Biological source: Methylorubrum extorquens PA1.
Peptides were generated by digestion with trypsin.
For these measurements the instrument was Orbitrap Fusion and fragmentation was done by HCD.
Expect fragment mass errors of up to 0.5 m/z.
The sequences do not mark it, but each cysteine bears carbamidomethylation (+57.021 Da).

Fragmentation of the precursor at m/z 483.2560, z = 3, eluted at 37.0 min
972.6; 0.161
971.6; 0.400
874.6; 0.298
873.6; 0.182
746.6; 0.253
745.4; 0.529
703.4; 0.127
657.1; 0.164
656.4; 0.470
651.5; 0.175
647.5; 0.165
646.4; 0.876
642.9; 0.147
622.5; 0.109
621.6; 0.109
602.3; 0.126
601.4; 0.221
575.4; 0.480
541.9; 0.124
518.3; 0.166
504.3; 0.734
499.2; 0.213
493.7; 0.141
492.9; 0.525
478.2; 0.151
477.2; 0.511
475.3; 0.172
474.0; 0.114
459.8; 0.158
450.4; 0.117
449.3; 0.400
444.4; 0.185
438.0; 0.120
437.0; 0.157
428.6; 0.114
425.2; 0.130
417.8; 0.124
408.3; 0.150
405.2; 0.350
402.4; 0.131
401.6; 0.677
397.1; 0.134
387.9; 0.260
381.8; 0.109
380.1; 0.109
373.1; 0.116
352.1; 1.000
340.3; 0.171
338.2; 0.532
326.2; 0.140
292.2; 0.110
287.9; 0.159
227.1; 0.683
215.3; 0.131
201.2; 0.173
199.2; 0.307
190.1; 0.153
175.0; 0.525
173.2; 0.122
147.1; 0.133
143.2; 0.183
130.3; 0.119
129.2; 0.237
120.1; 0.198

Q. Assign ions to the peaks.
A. 175.0 -> y1 | 199.2 -> a2 | 227.1 -> b2 | 287.9 -> b5++ | 340.3 -> b3 | 352.1 -> b6++ | 401.6 -> b7++ | 405.2 -> y3 | 477.2 -> b4 | 478.2 -> b4 M+1 | 504.3 -> y4 | 575.4 -> y5 | 646.4 -> y6 | 647.5 -> y6 M+1 | 703.4 -> b6 | 745.4 -> y7 | 746.6 -> y7 M+1 | 873.6 -> b8 | 874.6 -> y8 | 971.6 -> y9 | 972.6 -> y9 M+1

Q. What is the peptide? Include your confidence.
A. PELHPEVAAVTER
How sure: near certain

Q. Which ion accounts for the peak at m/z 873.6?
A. For m/z 873.6, the assignment is b8: the first 8 residues (PELHPEVA), charge 1+.